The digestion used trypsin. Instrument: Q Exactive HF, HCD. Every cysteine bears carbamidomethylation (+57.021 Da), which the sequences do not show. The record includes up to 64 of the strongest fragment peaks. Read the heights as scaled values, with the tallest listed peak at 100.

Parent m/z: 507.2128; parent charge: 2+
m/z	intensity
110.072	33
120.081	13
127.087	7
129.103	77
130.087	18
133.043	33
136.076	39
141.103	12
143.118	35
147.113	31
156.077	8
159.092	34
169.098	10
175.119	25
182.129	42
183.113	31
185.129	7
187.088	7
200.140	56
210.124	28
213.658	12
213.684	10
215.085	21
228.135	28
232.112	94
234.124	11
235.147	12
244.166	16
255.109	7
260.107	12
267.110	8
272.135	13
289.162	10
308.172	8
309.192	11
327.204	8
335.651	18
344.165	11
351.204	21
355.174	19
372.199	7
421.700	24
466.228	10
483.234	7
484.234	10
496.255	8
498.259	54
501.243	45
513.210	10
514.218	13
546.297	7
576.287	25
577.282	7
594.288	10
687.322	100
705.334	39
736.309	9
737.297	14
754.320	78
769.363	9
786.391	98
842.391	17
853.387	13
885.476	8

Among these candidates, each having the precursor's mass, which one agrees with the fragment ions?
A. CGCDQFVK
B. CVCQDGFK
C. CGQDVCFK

Option B. Compare the matched b and y ions: 2 for A, 7 for B and 2 for C.

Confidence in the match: secure, 99%
What each peak is: 120.081 immonium F, 129.103 y1-H2O, 130.087 y1-NH3, 133.043 a1, 147.113 y1, 232.112 a2, 260.107 b2, 351.204 y3, 466.228 y4, 576.287 y5-H2O, 594.288 y5, 736.309 y6-H2O, 737.297 y6-NH3, 754.320 y6, 853.387 y7